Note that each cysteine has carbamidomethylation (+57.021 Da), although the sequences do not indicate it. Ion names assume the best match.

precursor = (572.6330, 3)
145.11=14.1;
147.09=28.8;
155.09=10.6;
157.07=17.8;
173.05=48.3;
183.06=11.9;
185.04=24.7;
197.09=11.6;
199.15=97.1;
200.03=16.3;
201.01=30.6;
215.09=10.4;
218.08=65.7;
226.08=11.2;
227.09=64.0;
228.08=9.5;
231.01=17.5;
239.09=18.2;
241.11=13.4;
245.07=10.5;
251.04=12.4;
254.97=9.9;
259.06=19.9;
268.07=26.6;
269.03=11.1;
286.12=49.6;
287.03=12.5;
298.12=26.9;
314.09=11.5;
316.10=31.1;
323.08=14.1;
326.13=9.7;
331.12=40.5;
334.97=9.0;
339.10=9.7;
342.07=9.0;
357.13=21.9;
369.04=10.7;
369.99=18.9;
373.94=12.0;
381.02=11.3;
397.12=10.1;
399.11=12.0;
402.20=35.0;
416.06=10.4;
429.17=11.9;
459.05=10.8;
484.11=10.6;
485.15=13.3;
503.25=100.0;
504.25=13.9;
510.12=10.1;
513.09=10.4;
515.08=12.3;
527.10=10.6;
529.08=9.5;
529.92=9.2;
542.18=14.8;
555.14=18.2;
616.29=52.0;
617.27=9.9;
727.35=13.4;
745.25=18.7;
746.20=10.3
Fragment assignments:
y1 +K: 147.09
y2 +A: 218.08
y3 +L: 331.12
y4 +A: 402.20
y5 +T: 503.25
y6 +I: 616.29
b2 +IL: 227.09
b3 +A: 298.12
b5 +ED: 542.18
b8^2 +E[+14.0157]DG: 429.17
y3-NH3: 314.09
y7-H2O: 727.35
a2: 199.15
y14^2 or y7: 745.25
y5 iso1: 504.25
y6 iso1: 617.27
Interpretation: ILAEDE[+14.0157]DGNEITALAK
Reliability: possible
Close rivals: ILAEDED[+14.0157]GNEITALAK [unlikely]; ILAE[+14.0157]DEDGNEITALAK [unlikely]; ILAED[+14.0157]EDGNEITALAK [unlikely]
The doubt is over which residue is modified.
Source protein: Putative major head protein (ORF122, F1D1E5); Location: 142-157; Observed mass: 1714.877 Da

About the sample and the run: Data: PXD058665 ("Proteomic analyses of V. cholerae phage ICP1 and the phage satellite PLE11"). Species listed for the study: Vibrio cholerae O1 biovar El Tor str. N16961 and Vibrio phage ICP1_2006_E. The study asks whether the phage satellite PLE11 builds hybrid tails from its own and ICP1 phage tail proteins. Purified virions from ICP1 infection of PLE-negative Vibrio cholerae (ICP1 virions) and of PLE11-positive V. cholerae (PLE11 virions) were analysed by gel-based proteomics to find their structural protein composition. Experimental condition: strain: ICP1_2006_Dha_E deltaCRISPR deltacas2-3; material: purified ICP1 virions; genotype: PLE-negative host; treatment: infection with ICP1_2006_Dha_E deltaCRISPR deltacas2-3 at MOI 2.5. Digestion was done with trypsin. Acquisition details: instrument Orbitrap Fusion Lumos, fragmentation HCD. The fragment scans are low resolution (about ±0.5 m/z).